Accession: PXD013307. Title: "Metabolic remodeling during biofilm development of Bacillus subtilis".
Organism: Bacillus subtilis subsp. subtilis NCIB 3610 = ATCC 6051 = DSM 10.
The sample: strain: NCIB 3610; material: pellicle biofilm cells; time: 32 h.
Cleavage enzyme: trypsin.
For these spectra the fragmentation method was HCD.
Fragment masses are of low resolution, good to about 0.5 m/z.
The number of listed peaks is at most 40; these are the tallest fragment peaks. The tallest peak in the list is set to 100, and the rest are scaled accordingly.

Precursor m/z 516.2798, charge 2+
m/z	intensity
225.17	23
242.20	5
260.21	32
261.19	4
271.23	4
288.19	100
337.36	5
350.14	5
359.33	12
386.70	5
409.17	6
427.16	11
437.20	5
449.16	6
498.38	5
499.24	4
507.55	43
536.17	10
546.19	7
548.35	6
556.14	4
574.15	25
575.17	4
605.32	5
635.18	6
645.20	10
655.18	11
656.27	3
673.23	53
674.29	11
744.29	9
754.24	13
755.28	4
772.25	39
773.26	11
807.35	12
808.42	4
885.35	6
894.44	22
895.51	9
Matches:
1. HSSDFVVIK 99%
PTMs: none | Formula: C47H74N12O14 | Theoretical neutral mass: 1030.5447 Da | Mass error: +0.3 ppm | Intensity explained: 71% | Bond coverage: 7 of 8 | Measured neutral mass: 1030.545 Da
Fragment assignments: 225.17 is b2, 242.20 is y2-H2O, 260.21 is y2, 359.33 is y3, 409.17 is b4-H2O, 427.16 is b4, 507.55 is prec-H2O 2+, 546.19 is a5, 556.14 is b5-H2O, 574.15 is b5, 575.17 is b5 iso1, 605.32 is y5, 645.20 is a6, 655.18 is b6-H2O, 656.27 is b6-H2O iso1, 673.23 is b6, 674.29 is b6 iso1, 744.29 is a7, 754.24 is b7-H2O, 755.28 is b7-H2O iso1, 772.25 is b7, 773.26 is b7 iso1, 807.35 is y7, 808.42 is y7 iso1, 885.35 is b8, 894.44 is y8, 895.51 is y8 iso1